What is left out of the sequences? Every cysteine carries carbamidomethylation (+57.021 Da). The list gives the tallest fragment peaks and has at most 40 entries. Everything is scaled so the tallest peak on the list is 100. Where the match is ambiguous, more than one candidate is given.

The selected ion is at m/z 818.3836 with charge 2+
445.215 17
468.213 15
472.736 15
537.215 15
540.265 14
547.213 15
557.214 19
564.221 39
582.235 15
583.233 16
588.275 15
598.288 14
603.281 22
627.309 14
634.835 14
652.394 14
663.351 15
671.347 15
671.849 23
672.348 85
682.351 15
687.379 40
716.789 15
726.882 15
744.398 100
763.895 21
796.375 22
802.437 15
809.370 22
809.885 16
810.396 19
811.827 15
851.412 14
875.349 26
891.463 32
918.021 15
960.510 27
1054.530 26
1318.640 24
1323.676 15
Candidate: STETYYFGPLLCGK - highly likely, 90%
Molecular formula: C75H110N16O23S
Precursor error: -7.6 ppm
Explained intensity: 33%
Bonds covered: 5 of 13
Residues the ladder does not order: S1-E3, T4-Y5, P9-K14
Assigned peaks: 744.398 (y7), 687.379 (y6), 564.221 (b5-H2O), 891.463 (y8), 1054.530 (y9), 1318.640 (y11), 809.370 (prec-H2O++), 582.235 (b5)

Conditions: Sample details: organism: Macaca fascicularis; material: sperm. The protease here was trypsin. Spectrometer: timsTOF Pro.